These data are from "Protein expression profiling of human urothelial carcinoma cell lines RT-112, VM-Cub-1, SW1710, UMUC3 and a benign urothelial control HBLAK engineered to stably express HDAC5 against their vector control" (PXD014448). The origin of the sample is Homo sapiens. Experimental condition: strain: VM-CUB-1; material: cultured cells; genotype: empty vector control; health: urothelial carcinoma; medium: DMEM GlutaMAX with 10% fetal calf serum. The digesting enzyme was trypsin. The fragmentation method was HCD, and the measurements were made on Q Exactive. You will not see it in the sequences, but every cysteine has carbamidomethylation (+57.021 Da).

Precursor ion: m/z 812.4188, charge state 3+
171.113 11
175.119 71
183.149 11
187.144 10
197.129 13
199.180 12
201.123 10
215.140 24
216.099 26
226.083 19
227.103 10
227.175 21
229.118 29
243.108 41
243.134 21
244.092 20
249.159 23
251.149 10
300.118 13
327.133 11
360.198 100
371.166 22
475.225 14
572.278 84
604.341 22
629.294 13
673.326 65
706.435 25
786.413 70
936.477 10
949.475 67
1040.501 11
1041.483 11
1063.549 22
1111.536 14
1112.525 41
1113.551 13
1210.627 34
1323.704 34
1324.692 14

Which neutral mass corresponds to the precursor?
2434.235 Da. Working: subtract the proton mass 1.00728 from the m/z, then multiply by 3.

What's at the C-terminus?
R, arginine.

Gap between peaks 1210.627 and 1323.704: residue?
Taking the difference yields 113.077, in agreement with leucine or isoleucine (L/I), residue mass 113.084.

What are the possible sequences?
NQQILLHTDFLYYLTPDGQR (very strong)

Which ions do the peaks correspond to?
ion	m/z
y3	360.198
y5	572.278
y1	175.119
y7	786.413
y8	949.475
y6	673.326
b2	243.108
y9	1112.525
b10	1210.627
b11	1323.704
internal LT	215.140
b3	371.166
b9	1063.549
internal IL	227.175
b2-NH3	226.083
y4	475.225
internal LT-H2O	197.129
internal IL-CO	199.180
internal YY	327.133
internal LT-CO	187.144
internal LH	251.149

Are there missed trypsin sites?
Count: 0.

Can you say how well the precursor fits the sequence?
Theoretical m/z 812.4166; mass error +2.7 ppm.